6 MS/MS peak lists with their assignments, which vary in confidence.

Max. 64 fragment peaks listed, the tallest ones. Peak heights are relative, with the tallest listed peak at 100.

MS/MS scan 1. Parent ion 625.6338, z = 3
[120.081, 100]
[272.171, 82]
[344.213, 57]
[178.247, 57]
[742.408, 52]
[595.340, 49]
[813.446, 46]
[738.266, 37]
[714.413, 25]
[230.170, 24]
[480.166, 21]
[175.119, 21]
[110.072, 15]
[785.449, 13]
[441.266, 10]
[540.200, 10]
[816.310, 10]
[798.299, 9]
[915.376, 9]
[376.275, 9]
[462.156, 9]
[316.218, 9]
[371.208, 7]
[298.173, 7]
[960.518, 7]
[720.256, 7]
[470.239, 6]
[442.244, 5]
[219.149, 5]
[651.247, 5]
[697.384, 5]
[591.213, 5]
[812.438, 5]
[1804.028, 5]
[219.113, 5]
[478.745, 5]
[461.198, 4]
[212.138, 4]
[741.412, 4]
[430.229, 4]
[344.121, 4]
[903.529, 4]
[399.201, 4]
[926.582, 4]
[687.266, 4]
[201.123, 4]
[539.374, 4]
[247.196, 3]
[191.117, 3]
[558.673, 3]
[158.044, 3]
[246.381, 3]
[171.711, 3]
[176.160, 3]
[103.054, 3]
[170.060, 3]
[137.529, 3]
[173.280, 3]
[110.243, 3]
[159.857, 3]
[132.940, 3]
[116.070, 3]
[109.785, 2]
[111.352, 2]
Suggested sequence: (+229.16)-NPPGFAFVEFEDPR with an aluminium ion in place of three protons (+23.958 Da); the site is not settled (fairly confident)
Interpreted peaks:
[120.081, 100] = imm(F)
[272.171, 82] = y2
[344.213, 57] = b1
[178.247, 57] = none
[742.408, 52] = b5
[595.340, 49] = b4
[813.446, 46] = b6
[738.266, 37] = none
[714.413, 25] = a5
[230.170, 24] = cleaved tag
[480.166, 21] = none
[175.119, 21] = y1
[110.072, 15] = none
[785.449, 13] = a6
[441.266, 10] = b2
[540.200, 10] = y4
[816.310, 10] = y6
[798.299, 9] = y6-H2O
[915.376, 9] = y7
[376.275, 9] = none
[462.156, 9] = none
[316.218, 9] = a1
[371.208, 7] = none
[298.173, 7] = none
[960.518, 7] = b7
[720.256, 7] = none
[470.239, 6] = internal-PPGFA
[442.244, 5] = none
[219.149, 5] = none
[651.247, 5] = none
[697.384, 5] = none
[591.213, 5] = none
[812.438, 5] = none
[1804.028, 5] = none
[219.113, 5] = internal-FA
[478.745, 5] = none
[461.198, 4] = none
[212.138, 4] = none
[741.412, 4] = none
[430.229, 4] = none
[344.121, 4] = none
[903.529, 4] = none
[399.201, 4] = internal-PPGF
[926.582, 4] = none
[687.266, 4] = y5
[201.123, 4] = none
[539.374, 4] = none
[247.196, 3] = none
[191.117, 3] = internal-FA-CO
[558.673, 3] = none
[158.044, 3] = none
[246.381, 3] = none
[171.711, 3] = none
[176.160, 3] = none
[103.054, 3] = none
[170.060, 3] = none
[137.529, 3] = none
[173.280, 3] = none
[110.243, 3] = none
[159.857, 3] = none
[132.940, 3] = none
[116.070, 3] = none
[109.785, 2] = none
[111.352, 2] = none

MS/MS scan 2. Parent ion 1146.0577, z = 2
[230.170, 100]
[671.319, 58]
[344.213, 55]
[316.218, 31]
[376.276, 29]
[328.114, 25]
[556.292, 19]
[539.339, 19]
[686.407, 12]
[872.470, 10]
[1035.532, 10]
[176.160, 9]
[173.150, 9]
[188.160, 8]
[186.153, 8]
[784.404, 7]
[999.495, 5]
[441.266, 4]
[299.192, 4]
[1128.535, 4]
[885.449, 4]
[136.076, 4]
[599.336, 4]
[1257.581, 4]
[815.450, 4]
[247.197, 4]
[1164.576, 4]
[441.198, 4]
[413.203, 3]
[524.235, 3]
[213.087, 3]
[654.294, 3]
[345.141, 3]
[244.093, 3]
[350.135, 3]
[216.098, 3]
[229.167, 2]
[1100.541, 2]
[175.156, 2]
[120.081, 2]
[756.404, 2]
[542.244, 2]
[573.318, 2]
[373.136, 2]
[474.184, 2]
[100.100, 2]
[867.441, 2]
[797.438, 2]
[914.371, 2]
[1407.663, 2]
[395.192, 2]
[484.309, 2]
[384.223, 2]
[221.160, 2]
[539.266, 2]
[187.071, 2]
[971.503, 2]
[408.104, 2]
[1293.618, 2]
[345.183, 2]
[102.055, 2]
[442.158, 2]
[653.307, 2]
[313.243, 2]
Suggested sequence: (+229.16)-NPDDITNEEYGEFC(+57.02)K(+229.16) picked at isotope +2 (fairly confident)
Chemical formula: C93[13C]8H151N21[15N]2O35S
Interpreted peaks:
[230.170, 100] = cleaved tag
[671.319, 58] = b4
[344.213, 55] = b1
[316.218, 31] = a1
[376.276, 29] = y1
[328.114, 25] = internal-PDD
[556.292, 19] = b3
[539.339, 19] = none
[686.407, 12] = none
[872.470, 10] = none
[1035.532, 10] = none
[176.160, 9] = none
[173.150, 9] = none
[188.160, 8] = none
[186.153, 8] = none
[784.404, 7] = b5
[999.495, 5] = b7
[441.266, 4] = b2
[299.192, 4] = none
[1128.535, 4] = b8
[885.449, 4] = b6
[136.076, 4] = imm(Y)
[599.336, 4] = none
[1257.581, 4] = b9
[815.450, 4] = none
[247.197, 4] = none
[1164.576, 4] = none
[441.198, 4] = internal-PDDI
[413.203, 3] = none
[524.235, 3] = none
[213.087, 3] = internal-PD
[654.294, 3] = b4-NH3
[345.141, 3] = internal-TNE
[244.093, 3] = internal-NE
[350.135, 3] = internal-EYG
[216.098, 3] = internal-TN
[229.167, 2] = none
[1100.541, 2] = a8
[175.156, 2] = none
[120.081, 2] = imm(F)
[756.404, 2] = a5
[542.244, 2] = internal-PDDIT
[573.318, 2] = none
[373.136, 2] = internal-NEE
[474.184, 2] = internal-TNEE
[100.100, 2] = none
[867.441, 2] = b6-H2O
[797.438, 2] = none
[914.371, 2] = none
[1407.663, 2] = none
[395.192, 2] = none
[484.309, 2] = none
[384.223, 2] = none
[221.160, 2] = none
[539.266, 2] = b3-NH3
[187.071, 2] = internal-GE
[971.503, 2] = a7
[408.104, 2] = none
[1293.618, 2] = none
[345.183, 2] = none
[102.055, 2] = imm(E)
[442.158, 2] = none
[653.307, 2] = b4-H2O
[313.243, 2] = none

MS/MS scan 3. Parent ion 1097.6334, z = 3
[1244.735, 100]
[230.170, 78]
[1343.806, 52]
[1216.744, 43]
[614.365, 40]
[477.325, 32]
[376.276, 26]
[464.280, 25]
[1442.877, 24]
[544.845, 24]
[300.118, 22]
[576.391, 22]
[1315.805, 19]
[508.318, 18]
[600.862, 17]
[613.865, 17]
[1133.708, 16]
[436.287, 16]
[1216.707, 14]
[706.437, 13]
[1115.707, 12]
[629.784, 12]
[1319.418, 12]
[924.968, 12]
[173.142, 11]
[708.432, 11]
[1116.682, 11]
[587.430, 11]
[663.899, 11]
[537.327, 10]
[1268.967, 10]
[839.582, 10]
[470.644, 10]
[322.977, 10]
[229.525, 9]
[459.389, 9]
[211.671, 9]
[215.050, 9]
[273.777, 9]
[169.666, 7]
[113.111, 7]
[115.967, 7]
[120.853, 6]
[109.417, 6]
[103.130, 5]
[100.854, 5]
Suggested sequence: (+229.16)-K(+229.16)LNSNTQVVLLSATM(+15.99)PSDVLEVTK(+229.16) (fairly confident)
Chemical formula: C136[13C]12H255N32[15N]3O45S
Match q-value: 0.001
Peptide ends: one end was not made by the enzyme
Interpreted peaks:
[1244.735, 100] = b7
[230.170, 78] = cleaved tag
[1343.806, 52] = b8
[1216.744, 43] = a7
[614.365, 40] = b7-NH3++
[477.325, 32] = y2
[376.276, 26] = y1
[464.280, 25] = none
[1442.877, 24] = b9
[544.845, 24] = none
[300.118, 22] = internal-PSD
[576.391, 22] = y3
[1315.805, 19] = a8
[508.318, 18] = b5++
[600.862, 17] = none
[613.865, 17] = b7-H2O++
[1133.708, 16] = none
[436.287, 16] = none
[1216.707, 14] = y9
[706.437, 13] = none
[1115.707, 12] = none
[629.784, 12] = none
[1319.418, 12] = none
[924.968, 12] = none
[173.142, 11] = none
[708.432, 11] = none
[1116.682, 11] = b6
[587.430, 11] = b1
[663.899, 11] = b8-NH3++
[537.327, 10] = none
[1268.967, 10] = none
[839.582, 10] = none
[470.644, 10] = none
[322.977, 10] = none
[229.525, 9] = none
[459.389, 9] = none
[211.671, 9] = none
[215.050, 9] = none
[273.777, 9] = none
[169.666, 7] = none
[113.111, 7] = none
[115.967, 7] = none
[120.853, 6] = none
[109.417, 6] = none
[103.130, 5] = none
[100.854, 5] = none

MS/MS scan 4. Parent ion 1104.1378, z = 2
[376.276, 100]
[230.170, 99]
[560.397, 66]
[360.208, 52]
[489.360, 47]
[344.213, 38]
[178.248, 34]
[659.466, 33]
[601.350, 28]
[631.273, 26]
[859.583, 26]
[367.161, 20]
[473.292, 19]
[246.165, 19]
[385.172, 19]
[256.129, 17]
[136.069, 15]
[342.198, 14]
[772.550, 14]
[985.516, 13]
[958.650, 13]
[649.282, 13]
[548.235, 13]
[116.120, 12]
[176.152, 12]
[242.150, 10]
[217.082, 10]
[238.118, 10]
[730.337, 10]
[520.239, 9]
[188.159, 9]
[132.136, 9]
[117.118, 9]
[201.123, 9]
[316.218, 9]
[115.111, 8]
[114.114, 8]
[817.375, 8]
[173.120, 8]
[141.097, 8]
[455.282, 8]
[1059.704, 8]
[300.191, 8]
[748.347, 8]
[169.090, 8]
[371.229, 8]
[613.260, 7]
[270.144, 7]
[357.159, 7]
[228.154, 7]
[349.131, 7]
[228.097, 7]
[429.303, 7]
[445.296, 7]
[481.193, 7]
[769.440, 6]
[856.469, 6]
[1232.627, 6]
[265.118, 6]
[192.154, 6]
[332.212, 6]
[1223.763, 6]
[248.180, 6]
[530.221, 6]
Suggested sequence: unknown

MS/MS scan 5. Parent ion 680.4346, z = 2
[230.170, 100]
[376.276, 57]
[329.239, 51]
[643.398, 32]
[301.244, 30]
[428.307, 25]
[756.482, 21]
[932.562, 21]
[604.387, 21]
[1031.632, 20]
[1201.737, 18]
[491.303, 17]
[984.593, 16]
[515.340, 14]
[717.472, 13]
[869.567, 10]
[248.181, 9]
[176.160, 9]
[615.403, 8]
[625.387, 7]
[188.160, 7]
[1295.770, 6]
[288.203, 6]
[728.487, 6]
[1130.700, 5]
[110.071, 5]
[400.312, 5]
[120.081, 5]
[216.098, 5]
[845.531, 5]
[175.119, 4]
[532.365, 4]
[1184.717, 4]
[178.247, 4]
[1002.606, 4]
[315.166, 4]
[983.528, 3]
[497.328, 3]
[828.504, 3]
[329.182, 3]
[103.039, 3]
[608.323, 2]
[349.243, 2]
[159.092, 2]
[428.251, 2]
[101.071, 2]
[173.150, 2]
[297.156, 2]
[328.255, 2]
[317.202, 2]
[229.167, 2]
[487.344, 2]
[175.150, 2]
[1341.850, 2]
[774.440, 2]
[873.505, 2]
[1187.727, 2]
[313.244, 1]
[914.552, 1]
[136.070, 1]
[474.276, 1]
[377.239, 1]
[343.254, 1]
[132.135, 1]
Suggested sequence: (+229.16)-VVSQIIDK(+229.16) (confident)
Chemical formula: C56[13C]8H112N12[15N]2O17
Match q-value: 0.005
Peptide ends: one end was not made by the enzyme
Interpreted peaks:
[230.170, 100] = cleaved tag
[376.276, 57] = y1
[329.239, 51] = b1
[643.398, 32] = b4
[301.244, 30] = a1
[428.307, 25] = b2
[756.482, 21] = b5
[932.562, 21] = y6
[604.387, 21] = y3
[1031.632, 20] = y7
[1201.737, 18] = none
[491.303, 17] = y2
[984.593, 16] = b7
[515.340, 14] = b3
[717.472, 13] = y4
[869.567, 10] = b6
[248.181, 9] = none
[176.160, 9] = none
[615.403, 8] = a4
[625.387, 7] = b4-H2O
[188.160, 7] = none
[1295.770, 6] = none
[288.203, 6] = none
[728.487, 6] = a5
[1130.700, 5] = none
[110.071, 5] = none
[400.312, 5] = a2
[120.081, 5] = none
[216.098, 5] = internal-SQ
[845.531, 5] = y5
[175.119, 4] = none
[532.365, 4] = none
[1184.717, 4] = none
[178.247, 4] = none
[1002.606, 4] = none
[315.166, 4] = internal-VSQ
[983.528, 3] = none
[497.328, 3] = b3-H2O
[828.504, 3] = y5-NH3
[329.182, 3] = internal-SQI
[103.039, 3] = none
[608.323, 2] = none
[349.243, 2] = none
[159.092, 2] = none
[428.251, 2] = internal-VSQI
[101.071, 2] = imm(Q)
[173.150, 2] = none
[297.156, 2] = internal-VSQ-H2O
[328.255, 2] = none
[317.202, 2] = none
[229.167, 2] = none
[487.344, 2] = a3
[175.150, 2] = none
[1341.850, 2] = none
[774.440, 2] = none
[873.505, 2] = none
[1187.727, 2] = none
[313.244, 1] = none
[914.552, 1] = y6-H2O
[136.070, 1] = none
[474.276, 1] = y2-NH3
[377.239, 1] = none
[343.254, 1] = none
[132.135, 1] = none

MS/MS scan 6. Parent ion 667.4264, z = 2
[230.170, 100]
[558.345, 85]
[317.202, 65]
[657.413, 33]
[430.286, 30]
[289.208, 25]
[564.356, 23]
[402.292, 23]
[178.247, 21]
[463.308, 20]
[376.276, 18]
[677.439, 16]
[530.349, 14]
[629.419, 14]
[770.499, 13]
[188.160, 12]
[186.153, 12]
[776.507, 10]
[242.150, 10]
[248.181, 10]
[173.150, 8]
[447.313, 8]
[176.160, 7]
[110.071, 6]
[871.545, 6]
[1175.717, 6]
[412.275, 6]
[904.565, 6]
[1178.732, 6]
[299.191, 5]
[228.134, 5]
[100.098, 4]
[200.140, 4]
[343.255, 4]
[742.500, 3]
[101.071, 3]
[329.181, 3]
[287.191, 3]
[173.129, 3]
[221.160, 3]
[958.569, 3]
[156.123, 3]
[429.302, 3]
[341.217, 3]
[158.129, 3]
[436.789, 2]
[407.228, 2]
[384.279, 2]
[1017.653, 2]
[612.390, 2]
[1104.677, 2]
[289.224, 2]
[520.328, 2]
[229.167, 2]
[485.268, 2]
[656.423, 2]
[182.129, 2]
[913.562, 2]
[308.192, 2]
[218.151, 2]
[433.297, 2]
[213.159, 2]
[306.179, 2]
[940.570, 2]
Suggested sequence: (+229.16)-SIQVLTSK(+229.16) (fairly confident); alternatively (+229.16)-SLQVITSK(+229.16) (doubtful)
Chemical formula: C54[13C]8H110N12[15N]2O17
Interpreted peaks for the leading candidate:
[230.170, 100] = cleaved tag
[558.345, 85] = b3
[317.202, 65] = b1
[657.413, 33] = b4
[430.286, 30] = b2
[289.208, 25] = a1
[564.356, 23] = y3
[402.292, 23] = a2
[178.247, 21] = none
[463.308, 20] = y2
[376.276, 18] = y1
[677.439, 16] = y4
[530.349, 14] = a3
[629.419, 14] = a4
[770.499, 13] = b5
[188.160, 12] = none
[186.153, 12] = none
[776.507, 10] = y5
[242.150, 10] = internal-IQ
[248.181, 10] = none
[173.150, 8] = none
[447.313, 8] = none
[176.160, 7] = none
[110.071, 6] = none
[871.545, 6] = b6
[1175.717, 6] = none
[412.275, 6] = b2-H2O
[904.565, 6] = y6
[1178.732, 6] = none
[299.191, 5] = none
[228.134, 5] = internal-QV
[100.098, 4] = none
[200.140, 4] = internal-QV-CO
[343.255, 4] = none
[742.500, 3] = a5
[101.071, 3] = imm(Q)
[329.181, 3] = none
[287.191, 3] = none
[173.129, 3] = none
[221.160, 3] = none
[958.569, 3] = b7
[156.123, 3] = none
[429.302, 3] = none
[341.217, 3] = internal-IQV
[158.129, 3] = none
[436.789, 2] = none
[407.228, 2] = none
[384.279, 2] = none
[1017.653, 2] = y7
[612.390, 2] = none
[1104.677, 2] = none
[289.224, 2] = none
[520.328, 2] = none
[229.167, 2] = none
[485.268, 2] = none
[656.423, 2] = none
[182.129, 2] = none
[913.562, 2] = none
[308.192, 2] = none
[218.151, 2] = none
[433.297, 2] = none
[213.159, 2] = internal-VL
[306.179, 2] = none
[940.570, 2] = b7-H2O

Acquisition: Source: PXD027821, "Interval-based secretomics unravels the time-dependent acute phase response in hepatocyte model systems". The biological material was derived from Homo sapiens. Proteins were proteolysed with trypsin. Tandem mass spectra were obtained on Q Exactive.